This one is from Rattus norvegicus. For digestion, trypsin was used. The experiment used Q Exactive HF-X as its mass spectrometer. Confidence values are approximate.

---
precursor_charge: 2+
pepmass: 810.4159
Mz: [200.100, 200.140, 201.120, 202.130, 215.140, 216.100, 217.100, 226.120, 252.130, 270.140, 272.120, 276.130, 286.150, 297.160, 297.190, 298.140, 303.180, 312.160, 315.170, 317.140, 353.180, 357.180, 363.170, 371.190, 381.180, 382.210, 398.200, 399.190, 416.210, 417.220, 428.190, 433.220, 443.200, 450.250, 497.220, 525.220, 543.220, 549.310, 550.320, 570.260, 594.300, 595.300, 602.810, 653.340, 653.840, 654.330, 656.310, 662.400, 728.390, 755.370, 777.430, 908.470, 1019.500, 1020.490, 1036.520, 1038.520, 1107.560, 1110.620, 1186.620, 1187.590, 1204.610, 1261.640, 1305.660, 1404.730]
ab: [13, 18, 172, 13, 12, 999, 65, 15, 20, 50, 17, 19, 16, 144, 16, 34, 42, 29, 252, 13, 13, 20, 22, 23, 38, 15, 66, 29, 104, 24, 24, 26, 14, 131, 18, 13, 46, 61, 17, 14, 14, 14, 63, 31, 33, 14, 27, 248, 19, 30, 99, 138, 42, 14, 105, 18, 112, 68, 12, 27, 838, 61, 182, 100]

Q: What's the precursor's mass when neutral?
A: The neutral mass is 1618.817 Da, from (m/z − 1.00728) × 2.

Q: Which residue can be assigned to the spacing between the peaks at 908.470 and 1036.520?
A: The observed gap, 128.050, agrees with the residue mass of glutamine (Q), 128.059.

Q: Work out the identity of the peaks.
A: 303.18 (y2 +QR) | 450.25 (y3 +F) | 549.31 (y4 +V) | 662.40 (y5 +L) | 777.43 (y6 +D) | 908.47 (y7 +M) | 1036.52 (y8 +Q) | 1107.56 (y9 +A) | 1204.61 (y10 +P) | 602.81 (y10++) | 1305.66 (y11 +T) | 653.34 (y11++) | 1404.73 (y12 +V) | 216.10 (b2 +SQ) | 315.17 (b3 +V) | 416.21 (b4 +T) | 286.15 (y2-NH3) | 433.22 (y3-NH3) | 1019.50 (y8-NH3) | 1186.62 (y10-H2O) | 1187.59 (y10-NH3) | 594.30 (y10-NH3++) | 297.16 (b3-H2O) | 298.14 (b3-NH3) | 398.20 (b4-H2O) | 399.19 (b4-NH3) | 543.22 (PAQMD internal) | 656.31 (PAQMDL internal) | 653.84 (y11++ isotope)

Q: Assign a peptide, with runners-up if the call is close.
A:
1. SQVTPAQMDLVFQR (99%)